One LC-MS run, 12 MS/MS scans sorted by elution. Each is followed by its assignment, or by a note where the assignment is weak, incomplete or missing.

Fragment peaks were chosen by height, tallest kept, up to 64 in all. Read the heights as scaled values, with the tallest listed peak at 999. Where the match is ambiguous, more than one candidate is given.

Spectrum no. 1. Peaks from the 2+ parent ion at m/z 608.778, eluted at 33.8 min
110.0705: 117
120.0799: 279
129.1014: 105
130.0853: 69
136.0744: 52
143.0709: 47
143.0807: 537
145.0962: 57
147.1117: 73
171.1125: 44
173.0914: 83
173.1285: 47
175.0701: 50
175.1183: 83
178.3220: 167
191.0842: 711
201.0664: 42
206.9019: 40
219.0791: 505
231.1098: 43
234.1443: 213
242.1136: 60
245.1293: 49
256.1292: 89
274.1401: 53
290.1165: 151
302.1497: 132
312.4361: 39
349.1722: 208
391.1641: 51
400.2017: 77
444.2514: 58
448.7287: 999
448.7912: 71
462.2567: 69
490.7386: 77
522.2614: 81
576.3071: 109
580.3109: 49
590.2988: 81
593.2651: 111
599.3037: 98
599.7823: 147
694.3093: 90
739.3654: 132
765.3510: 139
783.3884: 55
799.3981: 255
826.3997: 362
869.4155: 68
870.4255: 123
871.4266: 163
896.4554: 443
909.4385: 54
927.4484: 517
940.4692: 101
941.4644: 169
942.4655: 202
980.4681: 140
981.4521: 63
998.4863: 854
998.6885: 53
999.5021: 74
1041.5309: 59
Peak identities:
147.1117	y(1)+ +K
234.1443	y(2)+ +S
349.1722	y(3)+ +N(+0.98)
462.2567	y(4)+ +L
576.3071	y(5)+ +N
739.3654	y(6)+ +Y
826.3997	y(7)+ +S
927.4484	y(8)+ +T
998.4863	y(9)+ +A
219.0791	b(2)+ +SM
290.1165	b(3)+ +A
391.1641	b(4)+ +T
129.1014	y(1)-H2O+
130.0853	y(1)-NH3+
444.2514	y(4)-H2O+
909.4385	y(8)-H2O+
980.4681	y(9)-H2O+
981.4521	y(9)-NH3+
490.7386	y(9)-H2O++
201.0664	b(2)-H2O+
191.0842	a(2)+
599.7823	p-H2O++
145.0962	int(AT-CO)
173.0914	int(AT)
136.0744	immonium Y
Likeliest peptide: SMATSYNLN(+0.98)SK (confidence 99%)
Intensity explained: 47%
Backbone bonds with an ion: 9 of 10

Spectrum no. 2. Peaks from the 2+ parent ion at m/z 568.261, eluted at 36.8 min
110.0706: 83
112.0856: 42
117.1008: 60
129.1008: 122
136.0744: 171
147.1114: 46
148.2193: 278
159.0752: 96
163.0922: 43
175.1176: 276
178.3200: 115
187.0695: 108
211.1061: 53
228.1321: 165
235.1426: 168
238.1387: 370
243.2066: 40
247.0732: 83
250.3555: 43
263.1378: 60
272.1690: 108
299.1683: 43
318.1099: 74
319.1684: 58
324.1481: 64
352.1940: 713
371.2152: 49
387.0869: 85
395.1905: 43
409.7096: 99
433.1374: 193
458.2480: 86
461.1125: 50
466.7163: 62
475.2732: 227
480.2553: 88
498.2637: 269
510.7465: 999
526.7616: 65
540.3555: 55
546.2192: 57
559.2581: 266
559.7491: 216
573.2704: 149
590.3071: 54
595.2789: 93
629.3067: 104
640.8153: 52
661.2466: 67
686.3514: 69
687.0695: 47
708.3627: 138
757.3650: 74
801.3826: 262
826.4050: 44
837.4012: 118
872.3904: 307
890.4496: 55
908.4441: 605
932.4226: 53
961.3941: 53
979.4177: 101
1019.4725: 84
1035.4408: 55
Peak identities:
175.1176	y(1)+ +R
475.2732	y(4)+ +SGR
590.3071	y(5)+ +D
352.1940	y(6)++ +L
409.7096	y(7)++ +D
510.7465	y(9)++ +AM
187.0695	b(2)+ +DA
318.1099	b(3)+ +M
433.1374	b(4)+ +D
546.2192	b(5)+ +L
661.2466	b(6)+ +D
961.3941	b(9)+ +SGR
371.2152	y(3)-NH3+
458.2480	y(4)-NH3+
573.2704	y(5)-NH3+
686.3514	y(6)-NH3+
801.3826	y(7)-NH3+
932.4226	y(8)-NH3+
466.7163	y(8)-NH3++
159.0752	a(2)+
559.2581	p-H2O++
559.7491	p-NH3++
247.0732	int(MD)
112.0856	immonium R-NH3
Likeliest peptide: DAMDLDSGRR (confidence 99%)
Intensity explained: 48%
Backbone bonds with an ion: 7 of 9
Termini: one end was not made by the enzyme

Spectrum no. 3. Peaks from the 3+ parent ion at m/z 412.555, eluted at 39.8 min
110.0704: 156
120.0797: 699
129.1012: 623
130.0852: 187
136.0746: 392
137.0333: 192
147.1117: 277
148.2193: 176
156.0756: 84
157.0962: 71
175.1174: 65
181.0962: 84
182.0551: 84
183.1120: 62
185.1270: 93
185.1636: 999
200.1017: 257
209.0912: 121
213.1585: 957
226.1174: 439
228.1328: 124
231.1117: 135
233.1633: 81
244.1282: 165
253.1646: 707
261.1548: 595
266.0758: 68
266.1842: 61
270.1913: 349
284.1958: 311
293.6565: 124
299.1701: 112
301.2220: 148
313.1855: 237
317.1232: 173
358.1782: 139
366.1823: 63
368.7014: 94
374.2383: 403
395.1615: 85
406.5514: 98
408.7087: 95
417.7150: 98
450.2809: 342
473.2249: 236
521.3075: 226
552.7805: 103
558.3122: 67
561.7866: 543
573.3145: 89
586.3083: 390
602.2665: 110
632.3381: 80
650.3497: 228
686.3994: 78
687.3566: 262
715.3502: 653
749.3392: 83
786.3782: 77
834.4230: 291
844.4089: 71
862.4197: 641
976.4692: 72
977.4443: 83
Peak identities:
147.1117	y(1)+ +K
261.1548	y(2)+ +N
374.2383	y(3)+ +L
521.3075	y(4)+ +F
650.3497	y(5)+ +E
561.7866	y(8)++ +RYH(+15.99)
270.1913	b(2)+ +LR
586.3083	b(4)+ +YH(+15.99)
293.6565	b(4)++
715.3502	b(5)+ +E
358.1782	b(5)++
862.4197	b(6)+ +F
129.1012	y(1)-H2O+
130.0852	y(1)-NH3+
244.1282	y(2)-NH3+
632.3381	y(5)-H2O+
786.3782	y(6)-NH3+
552.7805	y(8)-H2O++
253.1646	b(2)-NH3+
844.4089	b(6)-H2O+
558.3122	a(4)+
687.3566	a(5)+
834.4230	a(6)+
406.5514	p-H2O+++
228.1328	int(LN)
317.1232	int(YH(+15.99))
473.2249	int(RYH(+15.99))
602.2665	int(RYH(+15.99)E)
110.0704	immonium H
120.0797	immonium F
136.0746	immonium Y
Likeliest peptide: LRYH(+15.99)EFLNK (confidence 75%)

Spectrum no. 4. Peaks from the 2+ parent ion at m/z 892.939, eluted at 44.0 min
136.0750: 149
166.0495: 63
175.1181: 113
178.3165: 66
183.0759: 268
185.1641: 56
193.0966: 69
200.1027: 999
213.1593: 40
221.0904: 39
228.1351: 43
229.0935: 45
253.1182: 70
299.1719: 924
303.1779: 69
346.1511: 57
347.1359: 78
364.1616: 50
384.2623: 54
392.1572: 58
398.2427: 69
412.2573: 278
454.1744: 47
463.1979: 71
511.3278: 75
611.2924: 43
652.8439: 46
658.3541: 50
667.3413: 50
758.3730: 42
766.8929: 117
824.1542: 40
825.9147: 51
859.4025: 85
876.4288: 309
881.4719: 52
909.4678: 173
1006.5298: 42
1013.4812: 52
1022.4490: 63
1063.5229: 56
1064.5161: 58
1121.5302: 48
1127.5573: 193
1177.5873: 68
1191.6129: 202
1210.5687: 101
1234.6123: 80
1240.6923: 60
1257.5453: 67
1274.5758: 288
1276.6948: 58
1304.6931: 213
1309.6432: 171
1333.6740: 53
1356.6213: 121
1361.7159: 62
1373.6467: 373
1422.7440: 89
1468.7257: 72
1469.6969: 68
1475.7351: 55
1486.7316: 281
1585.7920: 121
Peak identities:
253.1182	y(2)+ +YA
876.4288	y(9)+
1013.4812	y(10)+ +H
1274.5758	y(12)+ +M(+15.99)N
1373.6467	y(13)+ +V
1486.7316	y(14)+ +I
1585.7920	y(15)+ +V
200.1027	b(2)+ +AQ
299.1719	b(3)+ +V
412.2573	b(4)+ +I
511.3278	b(5)+ +V
658.3541	b(6)+ +M(+15.99)
909.4678	b(8)+ +NH
1006.5298	b(9)+ +P
1063.5229	b(10)+ +G
1191.6129	b(11)+ +Q
1304.6931	b(12)+ +I
652.8439	b(12)++
1361.7159	b(13)+ +G
1475.7351	b(14)+ +N
766.8929	b(15)++ +G
859.4025	y(9)-NH3+
1210.5687	y(12)-CH4SO+
1257.5453	y(12)-NH3+
1309.6432	y(13)-CH4SO+
1356.6213	y(13)-NH3+
1469.6969	y(14)-NH3+
183.0759	b(2)-NH3+
1240.6923	b(12)-CH4SO+
758.3730	b(15)-NH3++
384.2623	a(4)+
881.4719	a(8)+
1276.6948	a(12)+
213.1593	int(VI)
228.1351	int(QV)
229.0935	int(GNG)
392.1572	int(GNGY)
136.0750	immonium Y
Likeliest peptide: AQVIVM(+15.99)NHPGQIGNGYA (confidence 95%)
Intensity explained: 78%
Backbone bonds with an ion: 14 of 16
Termini: one end was not made by the enzyme

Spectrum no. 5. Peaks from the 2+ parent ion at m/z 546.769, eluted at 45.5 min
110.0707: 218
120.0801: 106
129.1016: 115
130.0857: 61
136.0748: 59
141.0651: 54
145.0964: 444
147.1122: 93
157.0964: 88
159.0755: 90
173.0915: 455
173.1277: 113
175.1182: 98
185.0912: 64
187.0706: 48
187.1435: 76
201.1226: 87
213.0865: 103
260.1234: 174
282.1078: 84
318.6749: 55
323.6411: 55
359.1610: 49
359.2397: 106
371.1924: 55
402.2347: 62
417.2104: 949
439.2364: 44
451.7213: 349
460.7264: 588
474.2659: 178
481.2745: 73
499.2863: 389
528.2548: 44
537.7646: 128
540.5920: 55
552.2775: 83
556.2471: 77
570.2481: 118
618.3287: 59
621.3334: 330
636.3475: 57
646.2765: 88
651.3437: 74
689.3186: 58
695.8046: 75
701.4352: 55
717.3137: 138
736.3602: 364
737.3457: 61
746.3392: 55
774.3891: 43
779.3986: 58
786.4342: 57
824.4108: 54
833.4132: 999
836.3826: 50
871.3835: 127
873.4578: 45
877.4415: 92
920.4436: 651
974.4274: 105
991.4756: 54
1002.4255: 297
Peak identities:
175.1182	y(1)+ +R
359.2397	y(3)+ +IA
474.2659	y(4)+ +D
621.3334	y(5)+ +F
736.3602	y(6)+ +D
833.4132	y(7)+ +P
417.2104	y(7)++
920.4436	y(8)+ +S
460.7264	y(8)++
991.4756	y(9)+ +A
173.0915	b(2)+ +TA
260.1234	b(3)+ +S
451.7213	y(8)-H2O++
145.0964	a(2)+
537.7646	p-H2O++
141.0651	int(AS-H2O)
157.0964	int(SP-CO)
159.0755	int(AS)
185.0912	int(SP)
213.0865	int(PD)
120.0801	immonium F
Likeliest peptide: TASPDFDIAR (confidence 99%)
Intensity explained: 63%
Backbone bonds with an ion: 8 of 9
Termini: one end was not made by the enzyme

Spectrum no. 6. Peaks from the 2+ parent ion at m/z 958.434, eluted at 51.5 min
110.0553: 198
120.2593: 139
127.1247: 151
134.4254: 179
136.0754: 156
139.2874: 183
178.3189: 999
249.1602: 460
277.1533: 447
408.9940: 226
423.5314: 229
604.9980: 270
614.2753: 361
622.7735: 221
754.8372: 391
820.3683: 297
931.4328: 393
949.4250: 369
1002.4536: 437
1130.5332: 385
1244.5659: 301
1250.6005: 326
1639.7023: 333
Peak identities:
931.4328	y(8)+
1002.4536	y(9)+ +A
1130.5332	y(11)+ +GA
1244.5659	y(12)+ +N
754.8372	y(14)++ +TY
1639.7023	y(15)+ +M
820.3683	y(15)++
277.1533	b(2)+ +LY
614.2753	y(12)-NH3++
249.1602	a(2)+
949.4250	p-H2O++
136.0754	immonium Y
Likeliest peptide: LYMTYNGAAHDVNFGDK (confidence 90%)
Intensity explained: 58%
Backbone bonds with an ion: 6 of 16
Termini: one end was not made by the enzyme

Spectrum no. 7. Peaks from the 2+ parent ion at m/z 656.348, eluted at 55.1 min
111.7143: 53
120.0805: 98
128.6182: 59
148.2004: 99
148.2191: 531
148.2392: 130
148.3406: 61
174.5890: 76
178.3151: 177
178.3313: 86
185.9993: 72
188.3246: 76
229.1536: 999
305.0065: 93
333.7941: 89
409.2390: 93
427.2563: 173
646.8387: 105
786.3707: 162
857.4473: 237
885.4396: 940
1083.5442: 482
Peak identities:
229.1536	y(2)+ +PL
427.2563	y(4)+ +PT
786.3707	b(8)+
885.4396	b(9)+ +V
1083.5442	b(11)+ +PT
409.2390	y(4)-H2O+
857.4473	a(9)+
Likeliest peptide: RSAEADGVVPTPL (confidence 85%)
Intensity explained: 63%
Backbone bonds with an ion: 3 of 12
Termini: one end was not made by the enzyme

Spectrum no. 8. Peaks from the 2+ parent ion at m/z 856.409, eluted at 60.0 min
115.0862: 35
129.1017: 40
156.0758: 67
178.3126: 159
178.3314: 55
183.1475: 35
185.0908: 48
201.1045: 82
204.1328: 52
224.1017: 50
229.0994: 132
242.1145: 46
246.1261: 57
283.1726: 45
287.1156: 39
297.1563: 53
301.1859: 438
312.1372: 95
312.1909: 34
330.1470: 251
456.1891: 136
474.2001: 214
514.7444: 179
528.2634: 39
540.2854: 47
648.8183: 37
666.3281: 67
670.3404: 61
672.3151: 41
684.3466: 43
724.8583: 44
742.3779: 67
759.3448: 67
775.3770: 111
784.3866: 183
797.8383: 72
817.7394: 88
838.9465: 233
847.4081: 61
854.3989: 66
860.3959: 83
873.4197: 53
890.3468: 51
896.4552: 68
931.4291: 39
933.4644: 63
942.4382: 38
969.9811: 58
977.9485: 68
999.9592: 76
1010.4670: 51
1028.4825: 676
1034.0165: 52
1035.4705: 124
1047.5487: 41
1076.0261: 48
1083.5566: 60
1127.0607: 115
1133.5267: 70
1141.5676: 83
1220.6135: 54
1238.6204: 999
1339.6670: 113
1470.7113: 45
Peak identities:
156.0758	y(1)+ +H
287.1156	y(2)+ +M
528.2634	y(4)+ +LQ
672.3151	y(6)+ +GS
759.3448	y(7)+ +S
860.3959	y(8)+ +T
931.4291	y(9)+ +A
1028.4825	y(10)+ +P
514.7444	y(10)++
1141.5676	y(11)+ +L
1238.6204	y(12)+ +P
1339.6670	y(13)+ +T
670.3404	y(13)++
1470.7113	y(14)+ +M
784.3866	y(15)++ +P
242.1145	b(3)+ +GSP
474.2001	b(5)+ +MT
684.3466	b(7)+ +PL
1010.4670	y(10)-H2O+
1220.6135	y(12)-H2O+
775.3770	y(15)-H2O++
224.1017	b(3)-H2O+
456.1891	b(5)-H2O+
666.3281	b(7)-H2O+
847.4081	p-H2O++
185.0908	int(SP)
201.1045	int(PM-CO)
229.0994	int(PM)
312.1372	int(PMT-H2O)
312.1909	int(TPL)
330.1470	int(PMT)
540.2854	int(PMTPL)
Likeliest peptide: GSPMTPLPATSGSLQMH (confidence 99%)
Intensity explained: 62%
Backbone bonds with an ion: 13 of 16
Termini: one end was not made by the enzyme

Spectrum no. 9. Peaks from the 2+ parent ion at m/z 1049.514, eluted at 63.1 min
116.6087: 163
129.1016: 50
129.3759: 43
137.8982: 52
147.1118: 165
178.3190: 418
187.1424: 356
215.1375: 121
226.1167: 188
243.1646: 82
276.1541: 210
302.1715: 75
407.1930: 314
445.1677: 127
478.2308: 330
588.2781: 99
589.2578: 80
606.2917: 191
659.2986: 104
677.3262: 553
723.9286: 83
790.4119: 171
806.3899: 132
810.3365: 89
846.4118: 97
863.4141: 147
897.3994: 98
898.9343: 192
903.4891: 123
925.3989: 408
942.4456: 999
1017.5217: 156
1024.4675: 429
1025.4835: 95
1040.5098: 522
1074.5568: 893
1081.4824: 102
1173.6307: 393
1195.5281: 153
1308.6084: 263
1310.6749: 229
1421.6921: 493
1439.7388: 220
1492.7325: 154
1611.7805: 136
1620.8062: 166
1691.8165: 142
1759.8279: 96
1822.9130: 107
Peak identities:
147.1118	y(1)+ +K
276.1541	y(2)+ +E
407.1930	y(3)+ +M
478.2308	y(4)+ +A
606.2917	y(5)+ +Q
677.3262	y(6)+ +A
790.4119	y(7)+ +I
903.4891	y(8)+ +L
1017.5217	y(9)+ +N
1074.5568	y(10)+ +G
1173.6307	y(11)+ +V
1310.6749	y(12)+ +H
1439.7388	y(13)+ +E
1611.7805	y(15)+ +GD
806.3899	y(15)++
863.4141	y(16)++ +N
898.9343	y(17)++ +A
942.4456	y(18)++ +S
215.1375	b(2)+ +TI
302.1715	b(3)+ +S
659.2986	b(7)+
925.3989	b(9)+ +EH
1024.4675	b(10)+ +V
1081.4824	b(11)+ +G
1195.5281	b(12)+ +N
1308.6084	b(13)+ +L
1421.6921	b(14)+ +I
1492.7325	b(15)+ +A
1620.8062	b(16)+ +Q
1691.8165	b(17)+ +A
846.4118	b(17)++
129.1016	y(1)-H2O+
588.2781	y(5)-H2O+
589.2578	y(5)-NH3+
187.1424	a(2)+
897.3994	a(9)+
1040.5098	p-H2O++
Likeliest peptide: TISANGDEHVGNLIAQAMEK (confidence 99%)
Intensity explained: 86%
Backbone bonds with an ion: 17 of 19
Termini: one end was not made by the enzyme

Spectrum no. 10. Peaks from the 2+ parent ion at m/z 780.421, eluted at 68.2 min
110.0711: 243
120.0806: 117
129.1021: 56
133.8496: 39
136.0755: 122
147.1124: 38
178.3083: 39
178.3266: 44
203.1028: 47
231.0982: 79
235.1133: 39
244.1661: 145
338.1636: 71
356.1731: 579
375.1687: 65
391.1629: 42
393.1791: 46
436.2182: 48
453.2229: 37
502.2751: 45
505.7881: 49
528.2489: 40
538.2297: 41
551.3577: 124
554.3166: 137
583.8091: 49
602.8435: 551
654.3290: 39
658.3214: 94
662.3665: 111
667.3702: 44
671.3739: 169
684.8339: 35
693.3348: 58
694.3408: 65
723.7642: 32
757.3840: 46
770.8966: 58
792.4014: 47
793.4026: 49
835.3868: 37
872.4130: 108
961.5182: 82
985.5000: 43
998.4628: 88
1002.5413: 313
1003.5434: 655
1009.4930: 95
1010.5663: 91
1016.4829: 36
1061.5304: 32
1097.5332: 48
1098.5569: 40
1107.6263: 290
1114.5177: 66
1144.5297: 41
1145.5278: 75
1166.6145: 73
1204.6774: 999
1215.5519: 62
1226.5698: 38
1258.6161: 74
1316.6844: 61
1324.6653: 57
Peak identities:
147.1124	y(1)+ +K
244.1661	y(2)+ +P
551.3577	y(5)+ +PPL
1010.5663	y(9)+
505.7881	y(9)++
1107.6263	y(10)+ +P
554.3166	y(10)++
1204.6774	y(11)+ +P
602.8435	y(11)++
671.3739	y(12)++ +H
356.1731	b(3)+ +FAH
453.2229	b(4)+ +P
1009.4930	b(9)+
1316.6844	b(12)+ +PPL
129.1021	y(1)-H2O+
662.3665	y(12)-H2O++
338.1636	b(3)-H2O+
654.3290	int(PPPFTN)
110.0711	immonium H
120.0806	immonium F
Likeliest peptide: FAHPPPFTNPPLPK (confidence 99%)
Intensity explained: 55%
Backbone bonds with an ion: 7 of 13
Termini: one end was not made by the enzyme

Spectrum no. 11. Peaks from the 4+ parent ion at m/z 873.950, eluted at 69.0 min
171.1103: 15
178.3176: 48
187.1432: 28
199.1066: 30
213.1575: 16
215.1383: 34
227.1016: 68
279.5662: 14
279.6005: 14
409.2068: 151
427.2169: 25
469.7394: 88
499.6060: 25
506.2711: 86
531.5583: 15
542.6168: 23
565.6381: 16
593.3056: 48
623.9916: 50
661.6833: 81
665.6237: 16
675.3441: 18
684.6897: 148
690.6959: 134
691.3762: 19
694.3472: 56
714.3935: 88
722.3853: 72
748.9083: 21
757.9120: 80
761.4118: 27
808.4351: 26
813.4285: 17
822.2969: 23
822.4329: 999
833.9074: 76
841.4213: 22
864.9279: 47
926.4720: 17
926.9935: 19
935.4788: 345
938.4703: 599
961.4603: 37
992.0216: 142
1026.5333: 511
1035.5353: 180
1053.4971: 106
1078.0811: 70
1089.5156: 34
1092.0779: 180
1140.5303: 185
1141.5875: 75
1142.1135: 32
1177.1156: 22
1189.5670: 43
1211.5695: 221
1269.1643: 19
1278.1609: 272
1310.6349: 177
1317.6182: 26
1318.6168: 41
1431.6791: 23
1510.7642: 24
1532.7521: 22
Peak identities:
506.2711	y(4)+
593.3056	y(5)+ +S
694.3472	y(6)+ +T
841.4213	y(7)+ +F
938.4703	y(8)+ +P
469.7394	y(8)++
1053.4971	y(9)+ +D
1140.5303	y(10)+ +S
1211.5695	y(11)+ +A
1310.6349	y(12)+ +V
714.3935	b(14)++
757.9120	b(15)++ +S
822.4329	b(16)++ +E
935.4788	b(18)++ +PE
623.9916	b(18)+++
992.0216	b(19)++ +L
661.6833	b(19)+++
1035.5353	b(20)++ +S
690.6959	b(20)+++
1092.0779	b(21)++ +I
761.4118	b(22)+++ +V
1278.1609	b(25)++ +ASD
748.9083	b(15)-H2O++
813.4285	b(16)-H2O++
926.4720	b(18)-H2O++
1026.5333	b(20)-H2O++
1269.1643	b(25)-H2O++
199.1066	int(EP-CO)
213.1575	int(IV)
227.1016	int(EP)
427.2169	int(PELS)
Likeliest peptide: PAVRPNRPQTAPAASEPELSIVASDPFTSPAYR (confidence 90%)
Intensity explained: 79%
Backbone bonds with an ion: 15 of 32
Protein: DUF7923 domain-containing protein (FGENESH: predicted gene_2.144, A0A0K3C5Z2)
Protein positions: 138-170

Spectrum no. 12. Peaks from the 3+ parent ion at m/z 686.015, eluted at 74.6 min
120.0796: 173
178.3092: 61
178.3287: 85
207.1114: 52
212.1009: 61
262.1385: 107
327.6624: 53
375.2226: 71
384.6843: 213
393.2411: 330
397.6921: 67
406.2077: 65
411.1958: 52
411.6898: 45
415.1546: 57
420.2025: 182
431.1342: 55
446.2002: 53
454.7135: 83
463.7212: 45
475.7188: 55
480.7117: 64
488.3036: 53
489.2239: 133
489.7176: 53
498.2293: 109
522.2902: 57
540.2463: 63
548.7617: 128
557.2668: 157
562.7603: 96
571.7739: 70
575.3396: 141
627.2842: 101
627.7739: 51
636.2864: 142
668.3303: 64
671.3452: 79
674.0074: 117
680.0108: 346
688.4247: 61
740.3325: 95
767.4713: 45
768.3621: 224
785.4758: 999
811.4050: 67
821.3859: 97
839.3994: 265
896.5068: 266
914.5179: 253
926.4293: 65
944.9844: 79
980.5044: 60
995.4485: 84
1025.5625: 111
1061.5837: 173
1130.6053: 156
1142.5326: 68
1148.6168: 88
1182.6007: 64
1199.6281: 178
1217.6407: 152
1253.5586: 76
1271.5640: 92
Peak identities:
262.1385	y(2)+ +DK
375.2226	y(3)+ +L
488.3036	y(4)+ +L
575.3396	y(5)+ +S
688.4247	y(6)+ +L
785.4758	y(7)+ +P
393.2411	y(7)++
914.5179	y(8)+ +E
1061.5837	y(9)+ +F
1130.6053	y(10)+ +S(-18.01)
1217.6407	y(11)+ +S
557.2668	b(5)+
327.6624	b(6)++ +P
768.3621	b(7)+ +N
384.6843	b(7)++
839.3994	b(8)+ +A
420.2025	b(8)++
926.4293	b(9)+ +S
463.7212	b(9)++
995.4485	b(10)+ +S(-18.01)
498.2293	b(10)++
1271.5640	b(12)+ +FE
636.2864	b(12)++
767.4713	y(7)-H2O+
896.5068	y(8)-H2O+
522.2902	y(9)-H2O++
1199.6281	y(11)-H2O+
411.1958	b(4)-NH3+
540.2463	b(5)-NH3+
821.3859	b(8)-H2O+
411.6898	b(8)-NH3++
454.7135	b(9)-H2O++
489.2239	b(10)-H2O++
489.7176	b(10)-NH3++
562.7603	b(11)-H2O++
1253.5586	b(12)-H2O+
627.2842	b(12)-H2O++
627.7739	b(12)-NH3++
811.4050	a(8)+
680.0108	p-H2O+++
212.1009	int(PN)
120.0796	immonium F
Likeliest peptide: VGRDEPNASS(-18.01)FEPLSLLDK (confidence 75%) / VGRDEPNAS(-18.01)SFEPLSLLDK (confidence 10%)

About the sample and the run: Species in the dataset: Yarrowia lipolytica and Rhodotorula toruloides. Experimental condition: strain: IFO0880; material: cells; method: label-free data-dependent acquisition, Orbitrap Fusion Lumos. The proteins were cleaved with trypsin. The peptide ions were fragmented by HCD.